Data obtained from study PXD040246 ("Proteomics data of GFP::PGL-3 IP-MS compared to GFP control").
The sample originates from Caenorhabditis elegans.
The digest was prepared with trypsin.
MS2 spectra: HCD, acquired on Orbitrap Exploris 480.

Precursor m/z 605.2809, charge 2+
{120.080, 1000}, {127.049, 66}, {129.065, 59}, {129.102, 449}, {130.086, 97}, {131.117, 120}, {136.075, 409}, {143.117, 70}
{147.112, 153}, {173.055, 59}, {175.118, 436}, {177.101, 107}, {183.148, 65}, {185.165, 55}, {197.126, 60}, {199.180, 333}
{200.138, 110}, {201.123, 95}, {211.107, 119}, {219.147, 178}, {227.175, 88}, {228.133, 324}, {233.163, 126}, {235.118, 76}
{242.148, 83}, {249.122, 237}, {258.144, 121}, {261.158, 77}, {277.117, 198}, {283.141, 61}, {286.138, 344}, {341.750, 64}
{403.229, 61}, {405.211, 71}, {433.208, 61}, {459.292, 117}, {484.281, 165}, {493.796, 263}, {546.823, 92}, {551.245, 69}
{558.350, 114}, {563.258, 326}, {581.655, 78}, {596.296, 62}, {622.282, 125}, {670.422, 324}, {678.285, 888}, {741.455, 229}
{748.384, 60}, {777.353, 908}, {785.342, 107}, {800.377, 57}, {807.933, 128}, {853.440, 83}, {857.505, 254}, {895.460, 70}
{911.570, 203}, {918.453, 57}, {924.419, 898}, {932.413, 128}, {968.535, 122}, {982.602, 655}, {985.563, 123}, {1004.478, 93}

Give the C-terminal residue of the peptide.
R, that is, arginine.

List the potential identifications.
#1 GDIFVDC[Carbamidomethyl]IDR, probability 99%

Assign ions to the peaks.
120.080 [Imm-F] | 777.353 [y6] | 924.419 [y7] | 678.285 [y5] | 175.118 [y1] | 286.138 [b3] | 563.258 [y4] | 258.144 [a3] | 405.211 [a4] | 403.229 [y3] | 433.208 [b4] | 173.055 [b2]

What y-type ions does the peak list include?
y1, y3, y4, y5, y6 and y7.

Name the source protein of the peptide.
HTH OST-type domain-containing protein (lotr-1, A5Z2T6), residues 265 to 274.

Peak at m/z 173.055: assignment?
mz=173.055; ion=b2; description=the first 2 residues (GD), charge 1+

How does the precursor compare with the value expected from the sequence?
That is an error of -1.9 ppm, since the calculated m/z is 605.2821.